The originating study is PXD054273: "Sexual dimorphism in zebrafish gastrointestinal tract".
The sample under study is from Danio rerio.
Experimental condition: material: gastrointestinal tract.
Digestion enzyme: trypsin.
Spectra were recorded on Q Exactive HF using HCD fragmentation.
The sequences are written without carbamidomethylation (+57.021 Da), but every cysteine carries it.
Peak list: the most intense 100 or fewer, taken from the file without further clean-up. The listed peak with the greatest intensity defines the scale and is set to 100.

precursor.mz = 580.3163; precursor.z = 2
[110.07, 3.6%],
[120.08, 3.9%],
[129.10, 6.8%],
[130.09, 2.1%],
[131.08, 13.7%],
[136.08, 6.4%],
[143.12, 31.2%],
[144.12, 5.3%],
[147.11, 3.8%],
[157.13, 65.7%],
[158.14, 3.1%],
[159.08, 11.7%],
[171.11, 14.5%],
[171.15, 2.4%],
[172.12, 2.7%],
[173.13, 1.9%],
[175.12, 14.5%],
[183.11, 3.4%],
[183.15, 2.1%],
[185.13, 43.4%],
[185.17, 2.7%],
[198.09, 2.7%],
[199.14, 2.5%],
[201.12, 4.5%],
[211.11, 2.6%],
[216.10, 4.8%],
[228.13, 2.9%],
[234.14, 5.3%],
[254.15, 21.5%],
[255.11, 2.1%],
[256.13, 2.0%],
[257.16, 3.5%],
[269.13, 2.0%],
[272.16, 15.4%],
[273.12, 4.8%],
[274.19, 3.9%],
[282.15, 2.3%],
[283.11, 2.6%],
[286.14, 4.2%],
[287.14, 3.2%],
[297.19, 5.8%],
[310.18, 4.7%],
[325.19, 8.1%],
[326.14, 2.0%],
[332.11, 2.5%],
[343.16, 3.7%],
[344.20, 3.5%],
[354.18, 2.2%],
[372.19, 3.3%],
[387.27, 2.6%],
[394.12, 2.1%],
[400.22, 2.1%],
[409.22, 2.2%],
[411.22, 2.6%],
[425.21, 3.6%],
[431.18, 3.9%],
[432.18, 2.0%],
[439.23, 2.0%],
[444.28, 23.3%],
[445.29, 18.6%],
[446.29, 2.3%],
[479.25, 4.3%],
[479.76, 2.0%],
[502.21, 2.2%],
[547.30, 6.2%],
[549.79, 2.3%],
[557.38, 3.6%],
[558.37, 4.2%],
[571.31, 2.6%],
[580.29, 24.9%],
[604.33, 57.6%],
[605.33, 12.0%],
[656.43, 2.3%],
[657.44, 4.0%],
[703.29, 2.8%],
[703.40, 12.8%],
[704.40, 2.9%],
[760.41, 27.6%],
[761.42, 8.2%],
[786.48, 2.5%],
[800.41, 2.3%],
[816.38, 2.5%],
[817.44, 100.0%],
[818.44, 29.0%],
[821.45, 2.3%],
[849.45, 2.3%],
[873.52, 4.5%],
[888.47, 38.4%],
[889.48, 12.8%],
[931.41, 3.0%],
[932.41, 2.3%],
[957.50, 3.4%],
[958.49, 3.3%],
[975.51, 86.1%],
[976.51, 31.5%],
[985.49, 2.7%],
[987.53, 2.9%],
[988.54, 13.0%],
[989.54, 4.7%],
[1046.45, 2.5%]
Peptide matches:
- ALSAGGVGCIVR (confidence 99%)
Intensity explained: 68%
Cleavages seen: 9 of 11
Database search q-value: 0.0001
Measured neutral mass: 1158.618 Da
Peak annotations: int SA-CO 131.08; a2 157.13; a2 iso1 158.14; int SA 159.08; int LS-CO 173.13; y1 175.12; int LS-H2O 183.11; b2 185.13; int SAG-H2O 198.09; int LS 201.12; int SAG 216.10; b3-H2O 254.15; y2-NH3 257.16; b3 272.16; int SAGG 273.12; y2 274.19; b4-H2O 325.19; y3 387.27; b5 400.22; y8 2+ 409.22; b6-H2O 439.23; y10-H2O 2+ 479.25; y10-H2O 2+ iso1 479.76; y4 547.30; parent-H2O 2+ 571.31; y5 604.33; y5 iso1 605.33; y7 760.41; y7 iso1 761.42; y8-NH3 800.41; y8 817.44; y8 iso1 818.44; y9 888.47; y9 iso1 889.48; y10-H2O 957.50; y10-H2O iso1 958.49; y10 975.51; y10 iso1 976.51
Probable co-eluting peptide: AVDSEVIPLSK, charge 2, m/z 579.32; its peaks: y1 147.11; b2 171.11; y2 234.14; b3 286.14; y4 444.28; b5 502.21; y6 656.43; y9 987.53